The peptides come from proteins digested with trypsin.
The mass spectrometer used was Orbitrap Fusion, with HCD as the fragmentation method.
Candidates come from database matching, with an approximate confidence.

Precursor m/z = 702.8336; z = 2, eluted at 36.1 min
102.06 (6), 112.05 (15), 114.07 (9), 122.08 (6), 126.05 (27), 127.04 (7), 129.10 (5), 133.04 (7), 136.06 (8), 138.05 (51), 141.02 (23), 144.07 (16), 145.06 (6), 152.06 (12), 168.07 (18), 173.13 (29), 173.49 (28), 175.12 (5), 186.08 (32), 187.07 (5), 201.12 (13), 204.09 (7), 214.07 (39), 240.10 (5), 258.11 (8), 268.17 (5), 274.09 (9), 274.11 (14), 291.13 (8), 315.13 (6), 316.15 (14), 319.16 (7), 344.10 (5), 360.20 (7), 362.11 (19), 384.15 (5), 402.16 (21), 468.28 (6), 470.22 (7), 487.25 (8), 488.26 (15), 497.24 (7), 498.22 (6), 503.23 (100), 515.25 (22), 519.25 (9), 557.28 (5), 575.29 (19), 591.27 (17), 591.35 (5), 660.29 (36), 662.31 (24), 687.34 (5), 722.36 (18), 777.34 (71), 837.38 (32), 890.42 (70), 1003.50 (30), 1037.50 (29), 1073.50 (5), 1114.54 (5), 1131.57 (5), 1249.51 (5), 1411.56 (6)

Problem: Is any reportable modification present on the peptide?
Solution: None.

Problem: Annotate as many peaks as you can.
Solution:
y3+ +GDK 319.16
y6+ +SGQ 591.27
y7+ +A 662.31
y8+ +D 777.34
y9+ +I 890.42
y10+ +L 1003.50
y11+ +Q 1131.57
b2+ +SG 145.06
b3+ +E 274.11
b4+ +Q 402.16
b5+ +L 515.25
y1-H2O+ 129.10
y11-NH3+ 1114.54
y11-H2O++ 557.28
b4-H2O+ 384.15
b5-H2O+ 497.24
b5-NH3+ 498.22
a5+ 487.25
GEQ internal 315.13
immonium E 102.06

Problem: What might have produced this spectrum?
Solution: SGEQLIDASGQGDK
How sure: 0.99